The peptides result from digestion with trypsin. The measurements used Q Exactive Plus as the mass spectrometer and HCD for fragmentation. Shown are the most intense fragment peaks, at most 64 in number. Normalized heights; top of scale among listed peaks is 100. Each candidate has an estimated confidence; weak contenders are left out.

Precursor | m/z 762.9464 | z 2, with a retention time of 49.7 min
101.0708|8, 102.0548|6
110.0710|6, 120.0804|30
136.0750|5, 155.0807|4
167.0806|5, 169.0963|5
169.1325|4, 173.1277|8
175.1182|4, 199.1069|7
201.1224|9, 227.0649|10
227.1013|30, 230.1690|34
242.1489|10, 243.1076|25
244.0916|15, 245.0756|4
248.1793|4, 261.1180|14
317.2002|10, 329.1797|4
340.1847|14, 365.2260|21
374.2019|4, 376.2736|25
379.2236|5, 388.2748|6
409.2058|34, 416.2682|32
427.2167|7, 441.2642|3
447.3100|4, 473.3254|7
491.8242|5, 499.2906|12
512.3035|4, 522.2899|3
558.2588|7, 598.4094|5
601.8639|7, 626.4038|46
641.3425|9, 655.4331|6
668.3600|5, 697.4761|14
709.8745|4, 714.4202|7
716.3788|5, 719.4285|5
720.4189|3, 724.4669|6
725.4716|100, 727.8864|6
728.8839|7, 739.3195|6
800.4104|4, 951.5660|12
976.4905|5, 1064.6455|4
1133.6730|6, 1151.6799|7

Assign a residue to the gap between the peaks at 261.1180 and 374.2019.
Observed difference: 113.0839. Matching residue: leucine or isoleucine (L/I). Residue mass: 113.0841.

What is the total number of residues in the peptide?
12 residues.

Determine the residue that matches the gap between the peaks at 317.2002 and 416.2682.
The gap equals 99.0680 and corresponds to valine (V), which has a residue mass of 99.0684.

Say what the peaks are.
{"101.0708": "immonium Q", "102.0548": "immonium E", "230.1690": "tag ion", "243.1076": "y2-H2O", "244.0916": "y2-NH3", "261.1180": "y2", "317.2002": "b1", "329.1797": "internal SLQ", "340.1847": "internal PEL", "374.2019": "y3", "388.2748": "a2", "416.2682": "b2", "427.2167": "internal PELS", "598.4094": "a4", "626.4038": "b4", "668.3600": "internal PELSLQ", "697.4761": "a5", "725.4716": "b5", "800.4104": "y7", "951.5660": "b7", "1064.6455": "b8", "1133.6730": "b9-H2O", "1151.6799": "b9"}

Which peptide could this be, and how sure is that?
(+229.16)-SVPLVPELSLQN
Estimated confidence: 99%
Not ruled out: none

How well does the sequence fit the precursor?
Against the calculated m/z of 762.9454, the error is +1.3 ppm.

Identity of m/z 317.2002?
m/z 317.2002 = b1; the first residue (S), charge 1+.